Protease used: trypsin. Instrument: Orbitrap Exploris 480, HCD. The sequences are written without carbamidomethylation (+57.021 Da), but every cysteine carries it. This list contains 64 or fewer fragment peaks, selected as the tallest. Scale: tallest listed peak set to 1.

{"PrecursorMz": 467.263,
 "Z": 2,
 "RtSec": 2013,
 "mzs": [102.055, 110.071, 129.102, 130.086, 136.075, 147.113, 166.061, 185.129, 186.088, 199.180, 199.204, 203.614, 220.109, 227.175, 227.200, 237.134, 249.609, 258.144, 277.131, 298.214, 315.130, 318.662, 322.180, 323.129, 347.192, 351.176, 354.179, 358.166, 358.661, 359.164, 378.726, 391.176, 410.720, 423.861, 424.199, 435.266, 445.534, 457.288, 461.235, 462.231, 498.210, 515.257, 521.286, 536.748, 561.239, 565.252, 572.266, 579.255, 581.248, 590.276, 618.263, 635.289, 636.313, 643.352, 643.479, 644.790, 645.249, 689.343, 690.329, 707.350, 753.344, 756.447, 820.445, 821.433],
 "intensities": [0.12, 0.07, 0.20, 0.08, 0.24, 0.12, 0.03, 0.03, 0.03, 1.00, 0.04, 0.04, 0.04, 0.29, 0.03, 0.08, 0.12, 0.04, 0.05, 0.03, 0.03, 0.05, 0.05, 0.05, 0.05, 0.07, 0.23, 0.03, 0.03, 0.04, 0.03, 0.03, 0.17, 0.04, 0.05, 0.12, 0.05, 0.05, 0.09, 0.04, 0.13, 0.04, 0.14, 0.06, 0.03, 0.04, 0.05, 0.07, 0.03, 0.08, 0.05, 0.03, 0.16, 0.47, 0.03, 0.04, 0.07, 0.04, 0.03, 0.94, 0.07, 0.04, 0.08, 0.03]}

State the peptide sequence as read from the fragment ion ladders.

A neutral mass of 932.511 Da follows from the precursor at m/z 467.263 with charge 2+.

For the y series, read from the C-terminus and start from water plus a proton (19.018):
y1 147.113: +128.095 = K
y? 521.286: +374.173 = residues not identified by this step
y? 636.313: +115.027 = D
y? 707.350: +71.037 = A
Difference between MH+ and the last y ion: 226.17 = perhaps L/I + L/I

With a proton (1.007) as the starting point, the b ladder from the N-terminus reads:
b2 227.175: +226.168 = perhaps L/I + L/I
b3 298.214: +71.039 = A

Sequence with mass gaps: <gap 226.168>AD<gap 374.173>K.

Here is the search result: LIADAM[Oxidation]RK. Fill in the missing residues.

226.168 = LI (calculated 226.168)
374.173 = AM[Oxidation]R (calculated 374.174)
The peptide's calculated mass is 932.511 Da.

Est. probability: 0.98
Identified fragments:
- y1-H2O, 129.102
- y1-NH3, 130.086
- y1, 147.113
- int IA, 185.129
- a2, 199.180
- b2, 227.175
- b3, 298.214
- y5²⁺, 318.662
- y6-CH4SO²⁺, 322.180
- y6²⁺, 354.179
- y7²⁺, 410.720
- p-CH4SO²⁺, 435.266
- y4-CH4SO, 457.288
- y4, 521.286
- y5, 636.313
- y6-CH4SO, 643.352
- y6-H2O, 689.343
- y6-NH3, 690.329
- y6, 707.350
Further peaks fit a co-eluting peptide: VHNM[Oxidation]M[Oxidation]YENAEK (3+), giving b2 237.134, y3 347.192, b3 351.176, y4 461.235, b4 498.210, y5 590.276, b5 645.249, y6 753.344